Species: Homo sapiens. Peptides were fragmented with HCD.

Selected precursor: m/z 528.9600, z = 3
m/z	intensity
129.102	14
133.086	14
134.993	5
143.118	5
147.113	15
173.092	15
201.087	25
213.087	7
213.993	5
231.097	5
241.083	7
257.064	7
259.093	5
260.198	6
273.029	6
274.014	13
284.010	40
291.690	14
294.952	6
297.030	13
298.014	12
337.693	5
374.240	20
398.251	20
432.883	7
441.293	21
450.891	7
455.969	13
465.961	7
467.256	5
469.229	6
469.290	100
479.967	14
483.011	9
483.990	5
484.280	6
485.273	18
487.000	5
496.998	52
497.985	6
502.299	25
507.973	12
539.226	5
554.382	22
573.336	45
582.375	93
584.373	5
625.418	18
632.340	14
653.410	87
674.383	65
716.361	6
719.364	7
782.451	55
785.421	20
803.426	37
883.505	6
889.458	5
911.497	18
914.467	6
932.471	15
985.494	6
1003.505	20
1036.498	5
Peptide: RIQALAEETAQNLK
Reliability: 90%
Mods: none
Theoretical neutral mass: 1583.8631 Da
Error: -3.1 ppm
Protein's organism: Homo sapiens
Measured neutral mass: 1583.858 Da
Residues whose order the peaks leave open: R1-Q3
Fragment matches: 129.102 (y1-H2O); 147.113 (y1); 173.092 (int. TA); 201.087 (int. AE); 213.087 (int. ET-H2O); 231.097 (int. ET); 241.083 (int. EE-H2O); 259.093 (int. EE); 260.198 (y2); 291.690 (b5^2); 337.693 (y6^2); 374.240 (y3); 398.251 (b3); 441.293 (a4); 469.290 (b4); 485.273 (y4-NH3); 502.299 (y4); 554.382 (a5); 573.336 (y5); 582.375 (b5); 625.418 (a6); 653.410 (b6); 674.383 (y6); 782.451 (b7); 785.421 (y7-H2O); 803.426 (y7); 883.505 (a8); 911.497 (b8); 914.467 (y8-H2O); 932.471 (y8); 985.494 (y9-H2O); 1003.505 (y9)